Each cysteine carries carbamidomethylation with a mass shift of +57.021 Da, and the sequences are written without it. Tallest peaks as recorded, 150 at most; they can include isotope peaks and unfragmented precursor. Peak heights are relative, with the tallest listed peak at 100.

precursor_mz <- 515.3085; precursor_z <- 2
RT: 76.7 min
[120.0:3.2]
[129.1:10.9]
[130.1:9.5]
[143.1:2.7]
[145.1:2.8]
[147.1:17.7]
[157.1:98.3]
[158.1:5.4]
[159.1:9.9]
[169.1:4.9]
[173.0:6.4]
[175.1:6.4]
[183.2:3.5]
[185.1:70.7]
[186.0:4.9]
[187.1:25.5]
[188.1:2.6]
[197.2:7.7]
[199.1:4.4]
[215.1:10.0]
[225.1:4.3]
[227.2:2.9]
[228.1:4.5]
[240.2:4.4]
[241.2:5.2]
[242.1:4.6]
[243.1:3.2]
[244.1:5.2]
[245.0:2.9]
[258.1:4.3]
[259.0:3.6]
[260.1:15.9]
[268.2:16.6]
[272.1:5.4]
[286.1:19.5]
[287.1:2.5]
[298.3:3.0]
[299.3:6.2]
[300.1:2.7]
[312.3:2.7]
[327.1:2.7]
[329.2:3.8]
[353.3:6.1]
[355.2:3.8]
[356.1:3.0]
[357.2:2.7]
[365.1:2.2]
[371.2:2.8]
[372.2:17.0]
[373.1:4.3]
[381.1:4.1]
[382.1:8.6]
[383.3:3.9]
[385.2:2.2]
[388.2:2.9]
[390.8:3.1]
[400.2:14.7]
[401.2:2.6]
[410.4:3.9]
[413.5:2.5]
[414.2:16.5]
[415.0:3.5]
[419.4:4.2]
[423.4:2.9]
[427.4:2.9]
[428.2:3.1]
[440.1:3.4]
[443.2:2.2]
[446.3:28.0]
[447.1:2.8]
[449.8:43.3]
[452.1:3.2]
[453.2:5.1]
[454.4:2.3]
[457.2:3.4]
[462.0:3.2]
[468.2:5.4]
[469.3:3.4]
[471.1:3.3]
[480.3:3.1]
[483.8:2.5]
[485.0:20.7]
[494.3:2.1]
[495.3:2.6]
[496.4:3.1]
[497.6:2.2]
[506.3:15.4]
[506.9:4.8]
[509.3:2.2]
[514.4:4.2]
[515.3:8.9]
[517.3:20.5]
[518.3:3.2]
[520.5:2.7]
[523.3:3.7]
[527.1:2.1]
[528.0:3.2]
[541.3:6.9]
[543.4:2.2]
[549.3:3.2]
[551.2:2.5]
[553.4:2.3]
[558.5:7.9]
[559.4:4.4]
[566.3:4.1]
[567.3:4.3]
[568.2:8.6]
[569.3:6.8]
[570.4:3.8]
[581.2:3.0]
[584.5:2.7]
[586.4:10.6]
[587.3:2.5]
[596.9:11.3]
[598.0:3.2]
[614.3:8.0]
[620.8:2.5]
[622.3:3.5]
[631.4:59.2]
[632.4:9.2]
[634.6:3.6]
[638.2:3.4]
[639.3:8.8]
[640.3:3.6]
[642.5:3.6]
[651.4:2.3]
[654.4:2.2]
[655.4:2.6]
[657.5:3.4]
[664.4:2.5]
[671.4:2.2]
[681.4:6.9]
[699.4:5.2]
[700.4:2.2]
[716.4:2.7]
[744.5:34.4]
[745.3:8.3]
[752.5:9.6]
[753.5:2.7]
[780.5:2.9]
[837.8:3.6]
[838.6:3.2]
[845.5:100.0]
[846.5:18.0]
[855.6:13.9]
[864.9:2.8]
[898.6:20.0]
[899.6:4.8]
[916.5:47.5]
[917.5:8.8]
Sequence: IATLNAWLK
Estimated confidence: 99%
Modifications: none
Share of listed intensity explained: 53%
Bonds covered: 8 of 8
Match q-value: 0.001
Precursor neutral mass: 1028.602 Da
Order taken from the database: none
Ions assigned: 147.1 = y1 | 260.1 = y2 | 446.3 = y3 | 517.3 = y4 | 631.4 = y5 | 744.5 = y6 | 845.5 = y7 | 916.5 = y8 | 185.1 = b2 | 286.1 = b3 | 129.1 = y1-H2O | 449.8 = y8-H2O++ | 268.2 = b3-H2O | 495.3 = b5-H2O | 566.3 = b6-H2O | 567.3 = b6-NH3 | 752.5 = b7-H2O | 157.1 = a2 | 506.3 = precursor-H2O++ | 159.1 = immonium W | 447.1 = y3 M+1 | 518.3 = y4 M+1 | 632.4 = y5 M+1 | 745.3 = y6 M+1 | 846.5 = y7 M+1 | 917.5 = y8 M+1

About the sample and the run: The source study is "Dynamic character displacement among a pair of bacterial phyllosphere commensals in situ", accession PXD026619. Species in the dataset: Rhizobium sp. Leaf68 and Sphingomonas sp. Leaf257. Protein digestion was performed with trypsin. Spectra from Orbitrap Fusion, fragmentation method HCD. The fragment scans are low resolution (about ±0.5 m/z).